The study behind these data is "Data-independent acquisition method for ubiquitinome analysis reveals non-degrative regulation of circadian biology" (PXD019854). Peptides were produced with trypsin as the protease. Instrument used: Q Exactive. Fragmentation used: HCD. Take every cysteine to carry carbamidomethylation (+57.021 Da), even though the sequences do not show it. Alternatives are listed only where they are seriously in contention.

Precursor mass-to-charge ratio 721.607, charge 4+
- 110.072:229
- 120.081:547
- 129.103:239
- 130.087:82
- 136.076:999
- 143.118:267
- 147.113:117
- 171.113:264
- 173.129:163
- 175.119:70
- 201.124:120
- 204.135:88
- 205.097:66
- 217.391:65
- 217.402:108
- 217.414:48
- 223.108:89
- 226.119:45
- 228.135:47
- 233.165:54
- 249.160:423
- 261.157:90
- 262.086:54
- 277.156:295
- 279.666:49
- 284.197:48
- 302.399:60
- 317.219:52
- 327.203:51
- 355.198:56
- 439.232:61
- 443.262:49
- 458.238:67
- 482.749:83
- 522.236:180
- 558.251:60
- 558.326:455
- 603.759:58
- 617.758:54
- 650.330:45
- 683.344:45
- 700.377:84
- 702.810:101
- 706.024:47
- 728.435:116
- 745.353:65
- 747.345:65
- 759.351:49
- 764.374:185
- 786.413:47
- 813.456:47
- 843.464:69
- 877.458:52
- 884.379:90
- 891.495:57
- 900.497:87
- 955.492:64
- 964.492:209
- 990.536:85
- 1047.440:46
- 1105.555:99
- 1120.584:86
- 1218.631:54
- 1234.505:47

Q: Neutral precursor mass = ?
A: Applying (m/z − 1.00728) × 4 yields 2882.399 Da.

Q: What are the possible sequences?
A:
#1 LGLSDM[+15.9949]NLYDHELVFGVSLK[+114.0429]NM[+15.9949]NK: 0.99

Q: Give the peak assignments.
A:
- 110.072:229 imm. H
- 120.081:547 imm. F
- 129.103:239 y1-H2O
- 130.087:82 y1-NH3
- 136.076:999 imm. Y
- 143.118:267 a2
- 147.113:117 y1
- 171.113:264 b2
- 173.129:163 internal LS-CO
- 175.119:70 n/a
- 201.124:120 internal LS
- 204.135:88 n/a
- 205.097:66 internal FG
- 217.391:65 n/a
- 217.402:108 n/a
- 217.414:48 n/a
- 223.108:89 n/a
- 226.119:45 n/a
- 228.135:47 internal NL
- 233.165:54 n/a
- 249.160:423 internal LY-CO
- 261.157:90 y2
- 262.086:54 internal M[+15.9949]N
- 277.156:295 internal LY
- 279.666:49 n/a
- 284.197:48 b3
- 302.399:60 n/a
- 317.219:52 n/a
- 327.203:51 n/a
- 355.198:56 n/a
- 439.232:61 y6++
- 443.262:49 internal SLK[+114.0429]
- 458.238:67 y4-CH4SO
- 482.749:83 y7++
- 522.236:180 y4
- 558.251:60 n/a
- 558.326:455 n/a
- 603.759:58 n/a
- 617.758:54 n/a
- 650.330:45 n/a
- 683.344:45 n/a
- 700.377:84 y5-CH4SO
- 702.810:101 b12++
- 706.024:47 n/a
- 728.435:116 n/a
- 745.353:65 n/a
- 747.345:65 n/a
- 759.351:49 b13++
- 764.374:185 y5
- 786.413:47 n/a
- 813.456:47 y6-CH4SO
- 843.464:69 n/a
- 877.458:52 y6
- 884.379:90 n/a
- 891.495:57 n/a
- 900.497:87 y7-CH4SO
- 955.492:64 n/a
- 964.492:209 y7
- 990.536:85 n/a
- 1047.440:46 n/a
- 1105.555:99 n/a
- 1120.584:86 y9
- 1218.631:54 n/a
- 1234.505:47 n/a

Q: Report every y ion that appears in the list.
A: y1, y2, y4, y5, y6, y7 and y9.

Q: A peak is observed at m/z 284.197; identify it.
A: It is b3 at m/z 284.197: the first 3 residues (LGL), charge 1+.